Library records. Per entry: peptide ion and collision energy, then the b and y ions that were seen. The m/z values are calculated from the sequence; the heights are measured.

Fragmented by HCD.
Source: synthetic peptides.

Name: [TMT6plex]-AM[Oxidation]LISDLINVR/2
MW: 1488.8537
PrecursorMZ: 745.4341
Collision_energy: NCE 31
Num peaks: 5
175.119 33 y(1)
301.207 33 b(1)
614.398 100 y(5)
816.457 17 y(7)
876.470 33 b(6)

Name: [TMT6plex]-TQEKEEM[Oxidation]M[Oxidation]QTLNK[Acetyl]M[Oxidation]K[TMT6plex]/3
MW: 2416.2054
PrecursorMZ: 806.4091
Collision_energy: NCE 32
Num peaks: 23
347.212 13 y(3)++
376.276 48 y(1)
404.233 19 y(4)++
460.775 5 y(5)++
487.753 4 b(6)++
523.311 52 y(2)
561.271 9 b(7)++
634.789 17 b(8)++
648.846 2 y(8)++
693.417 41 y(3)
698.818 9 b(9)++
716.414 18 b(4)
749.342 14 b(10)++
807.460 100 y(4)
845.457 19 b(5)
920.544 32 y(5)
947.958 7 b(13)++
974.499 28 b(6)
1021.591 21 y(6)
1121.535 14 b(7)
1149.650 5 y(7)
1268.570 5 b(8)
1396.629 4 b(9)

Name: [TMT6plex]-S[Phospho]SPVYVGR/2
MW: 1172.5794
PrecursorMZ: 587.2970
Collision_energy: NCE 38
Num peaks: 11
175.119 37 y(1)
232.140 14 y(2)
331.209 14 y(3)
484.201 20 b(2)
494.272 18 y(4)
593.341 2 y(5)
680.322 14 b(4)
690.393 100 y(6)
777.425 3 y(7)
843.385 8 b(5)
942.453 2 b(6)

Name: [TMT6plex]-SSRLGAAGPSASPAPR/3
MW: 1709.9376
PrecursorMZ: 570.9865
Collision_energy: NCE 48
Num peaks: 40
172.108 2 y(3)++
175.119 62 y(1)
220.634 6 y(4)++
272.172 57 y(2)
280.671 30 b(3)++
317.202 21 b(1)
343.209 19 y(3)
365.724 6 b(5)++
391.711 4 y(8)++
401.243 13 b(6)++
404.234 17 b(2)
436.761 13 b(7)++
440.262 77 y(4)
465.272 66 b(8)++
491.259 2 y(11)++
513.798 19 b(9)++
527.294 45 y(5)
557.314 100 b(10)++
560.335 4 b(3)
592.833 60 b(11)++
598.331 40 y(6)
636.349 51 b(12)++
654.363 2 y(14)++
684.875 4 b(13)++
685.363 57 y(7)
697.879 2 y(15)++
720.394 4 b(14)++
730.441 2 b(5)
768.920 4 b(15)++
782.416 32 y(8)
801.478 4 b(6)
839.437 36 y(9)
872.515 4 b(7)
910.474 17 y(10)
929.537 9 b(8)
981.511 9 y(11)
1038.533 21 y(12)
1151.617 9 y(13)
1184.658 2 b(11)
1271.691 2 b(12)

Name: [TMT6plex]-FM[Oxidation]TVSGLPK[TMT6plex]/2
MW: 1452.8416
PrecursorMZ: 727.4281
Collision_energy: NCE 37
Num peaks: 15
376.276 6 y(1)
377.239 24 b(1)
473.328 100 y(2)
524.274 4 b(2)
586.413 5 y(3)
625.322 5 b(3)
643.434 12 y(4)
724.390 4 b(4)
730.466 20 y(5)
811.422 3 b(5)
829.534 18 y(6)
868.444 8 b(6)
930.582 8 y(7)
981.528 8 b(7)
1077.618 2 y(8)

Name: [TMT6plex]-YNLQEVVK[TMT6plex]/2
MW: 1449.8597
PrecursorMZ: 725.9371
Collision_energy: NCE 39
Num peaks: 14
376.276 100 y(1)
393.234 57 b(1)
475.344 51 y(2)
507.276 64 b(2)
574.413 29 y(3)
620.361 25 b(3)
703.455 22 y(4)
748.419 26 b(4)
831.514 15 y(5)
877.462 42 b(5)
944.598 8 y(6)
976.530 25 b(6)
1058.641 13 y(7)
1075.599 14 b(7)

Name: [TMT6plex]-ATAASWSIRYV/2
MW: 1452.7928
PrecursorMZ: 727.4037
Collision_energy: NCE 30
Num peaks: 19
281.150 17 y(2)
301.207 48 b(1)
402.255 22 b(2)
437.251 6 y(3)
473.292 20 b(3)
544.329 22 b(4)
550.335 5 y(4)
587.333 100 b(9)++
631.361 19 b(5)
637.367 10 y(5)
668.864 44 b(10)++
817.441 10 b(6)
823.446 8 y(6)
904.473 20 b(7)
910.478 13 y(7)
981.515 13 y(8)
1017.557 7 b(8)
1052.552 17 y(9)
1153.600 32 y(10)

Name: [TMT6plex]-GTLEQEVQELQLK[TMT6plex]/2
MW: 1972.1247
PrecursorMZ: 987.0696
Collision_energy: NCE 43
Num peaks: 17
287.192 31 b(1)
376.276 80 y(1)
388.239 70 b(2)
489.360 51 y(2)
501.323 51 b(3)
617.418 26 y(3)
630.366 75 b(4)
730.502 13 y(4)
758.425 57 b(5)
887.467 100 b(6)
986.536 31 b(7)
1114.594 22 b(8)
1243.637 20 b(9)
1343.773 4 y(9)
1356.721 7 b(10)
1472.816 4 y(10)
1484.779 5 b(11)

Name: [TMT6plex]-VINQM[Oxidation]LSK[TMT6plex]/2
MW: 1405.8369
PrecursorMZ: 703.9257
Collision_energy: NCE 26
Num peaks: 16
329.239 100 b(1)
376.276 33 y(1)
426.247 2 y(5)++
442.323 71 b(2)
463.308 33 y(2)
539.810 5 y(7)++
556.366 28 b(3)
576.392 24 y(3)
684.424 30 b(4)
723.427 18 y(4)
831.460 13 b(5)
851.486 15 y(5)
944.544 15 b(6)
965.529 46 y(6)
1031.576 14 b(7)
1078.613 58 y(7)

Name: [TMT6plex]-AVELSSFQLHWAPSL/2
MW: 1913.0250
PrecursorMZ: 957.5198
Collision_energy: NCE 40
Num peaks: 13
110.071 100 immonium H
219.134 4 y(2)
301.207 32 b(1)
316.187 13 y(3)
400.276 30 b(2)
529.318 43 b(3)
642.402 29 b(4)
671.372 3 b(10)++
729.434 30 b(5)
816.466 44 b(6)
963.535 20 b(7)
1091.593 49 b(8)
1204.677 16 b(9)

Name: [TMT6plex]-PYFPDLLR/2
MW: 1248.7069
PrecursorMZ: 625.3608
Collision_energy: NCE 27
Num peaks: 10
175.119 34 y(1)
401.287 100 y(3)
490.286 8 b(2)
613.367 9 y(5)
637.355 18 b(3)
760.435 4 y(6)
849.434 67 b(5)
923.499 3 y(7)
962.518 11 b(6)
1075.603 11 b(7)

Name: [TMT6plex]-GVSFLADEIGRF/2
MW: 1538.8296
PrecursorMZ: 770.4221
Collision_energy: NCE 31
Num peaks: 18
166.086 7 y(1)
322.187 5 y(2)
379.209 10 y(3)
386.260 9 b(2)
473.292 15 b(3)
492.293 46 y(4)
620.361 20 b(4)
621.336 88 y(5)
687.883 67 b(11)++
733.445 29 b(5)
736.362 11 y(6)
804.482 15 b(6)
807.400 14 y(7)
919.509 100 b(7)
1048.551 43 b(8)
1067.552 10 y(9)
1154.584 10 y(10)
1161.635 13 b(9)

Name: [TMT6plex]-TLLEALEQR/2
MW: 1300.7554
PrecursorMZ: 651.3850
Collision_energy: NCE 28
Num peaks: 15
175.119 21 y(1)
303.178 100 y(2)
331.218 17 b(1)
432.220 3 y(3)
444.302 13 b(2)
557.386 12 b(3)
616.341 23 y(5)
686.429 28 b(4)
745.384 10 y(6)
757.466 16 b(5)
858.468 11 y(7)
870.550 16 b(6)
971.552 13 y(8)
999.592 54 b(7)
1127.651 8 b(8)